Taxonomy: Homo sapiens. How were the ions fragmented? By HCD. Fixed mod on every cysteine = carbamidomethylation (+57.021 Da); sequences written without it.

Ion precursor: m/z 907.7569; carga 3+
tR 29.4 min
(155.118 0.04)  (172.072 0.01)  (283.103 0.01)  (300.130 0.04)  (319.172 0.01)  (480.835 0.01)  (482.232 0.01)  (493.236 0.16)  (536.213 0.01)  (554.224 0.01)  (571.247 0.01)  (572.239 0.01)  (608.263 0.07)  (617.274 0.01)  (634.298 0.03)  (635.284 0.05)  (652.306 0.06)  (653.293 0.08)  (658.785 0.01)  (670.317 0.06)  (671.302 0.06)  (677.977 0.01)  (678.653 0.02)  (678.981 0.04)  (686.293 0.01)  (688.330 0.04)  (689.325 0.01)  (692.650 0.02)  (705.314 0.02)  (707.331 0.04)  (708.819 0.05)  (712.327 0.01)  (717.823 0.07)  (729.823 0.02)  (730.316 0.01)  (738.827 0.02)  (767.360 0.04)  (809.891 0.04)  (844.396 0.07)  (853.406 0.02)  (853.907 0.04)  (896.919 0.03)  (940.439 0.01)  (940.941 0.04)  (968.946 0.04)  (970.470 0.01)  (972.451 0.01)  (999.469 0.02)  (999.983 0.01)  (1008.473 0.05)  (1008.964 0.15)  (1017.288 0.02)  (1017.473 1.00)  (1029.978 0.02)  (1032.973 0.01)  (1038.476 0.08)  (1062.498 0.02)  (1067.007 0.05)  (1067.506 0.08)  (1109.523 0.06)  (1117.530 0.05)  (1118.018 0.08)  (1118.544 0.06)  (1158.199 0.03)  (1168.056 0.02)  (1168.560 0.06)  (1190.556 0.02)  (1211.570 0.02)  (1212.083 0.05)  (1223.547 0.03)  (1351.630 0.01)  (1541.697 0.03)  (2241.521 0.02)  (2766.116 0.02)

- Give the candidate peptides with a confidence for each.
  1. GNQSTTVPGSSSGPLQNHQHVDSSSGR (99%)

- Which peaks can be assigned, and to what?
  y3 at 319.172, y5 at 493.236, y6 at 608.263, y7 at 707.331, y8 at 844.396, y9 at 972.451, y11 at 1223.547, y15^2+ at 809.891, y16^2+ at 853.406, y17^2+ at 896.919, y18^2+ at 940.439, y19^2+ at 968.946, y20^2+ at 1017.473, y21^2+ at 1067.007, y22^2+ at 1117.530, y23^2+ at 1168.056, y24^2+ at 1211.570, b2 at 172.072, b3 at 300.130, b7 at 688.330, y7-H2O at 689.325, y20-H2O^2+ at 1008.473, y20-NH3^2+ at 1008.964, b3-NH3 at 283.103, b6-H2O at 571.247, b7-H2O at 670.317, b7-NH3 at 671.302, y21^2+ isotope at 1067.506

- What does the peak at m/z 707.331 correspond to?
  m/z: 707.331 | Ion: y7 | Description: the last 7 residues (VDSSSGR), charge 1+

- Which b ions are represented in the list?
  b2, b3 and b7.

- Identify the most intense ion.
  The peak at m/z 1017.473 is y20^2+: the last 20 residues (PGSSSGPLQNHQHVDSSSGR), charge 2+.